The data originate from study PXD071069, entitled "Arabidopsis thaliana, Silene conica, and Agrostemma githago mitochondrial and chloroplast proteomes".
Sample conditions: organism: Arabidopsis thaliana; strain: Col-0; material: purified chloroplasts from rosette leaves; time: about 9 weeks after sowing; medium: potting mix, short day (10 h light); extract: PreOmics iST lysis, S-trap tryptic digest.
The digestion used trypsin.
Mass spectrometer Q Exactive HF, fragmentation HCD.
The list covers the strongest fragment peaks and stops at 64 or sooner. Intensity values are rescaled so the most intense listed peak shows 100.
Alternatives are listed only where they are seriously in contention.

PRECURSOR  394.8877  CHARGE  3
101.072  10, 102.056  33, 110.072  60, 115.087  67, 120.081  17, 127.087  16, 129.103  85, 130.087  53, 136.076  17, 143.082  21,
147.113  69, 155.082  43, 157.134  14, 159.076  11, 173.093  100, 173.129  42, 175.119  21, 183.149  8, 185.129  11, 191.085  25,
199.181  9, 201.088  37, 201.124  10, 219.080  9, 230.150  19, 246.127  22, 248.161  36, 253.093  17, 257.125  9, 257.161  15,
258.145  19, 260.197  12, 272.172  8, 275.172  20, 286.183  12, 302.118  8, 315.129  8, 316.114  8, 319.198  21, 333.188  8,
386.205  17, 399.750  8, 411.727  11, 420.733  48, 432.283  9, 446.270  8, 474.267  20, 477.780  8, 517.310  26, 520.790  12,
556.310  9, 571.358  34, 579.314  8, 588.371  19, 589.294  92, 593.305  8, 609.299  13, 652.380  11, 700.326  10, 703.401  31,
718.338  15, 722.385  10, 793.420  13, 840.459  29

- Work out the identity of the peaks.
  immonium H (110.07); a2 (115.09); y1-H2O (129.10); y1-NH3 (130.09); b2 (143.08); y1 (147.11); y2-H2O (230.15); y2 (248.16); y3 (319.20); y8-H2O^2 (411.73); y8^2 (420.73); y4 (432.28); y10^2 (520.79); y11^2 (556.31); y6 (588.37); y7 (703.40); y8 (840.46)

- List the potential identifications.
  {"AASLHDGVLATK": "99%"}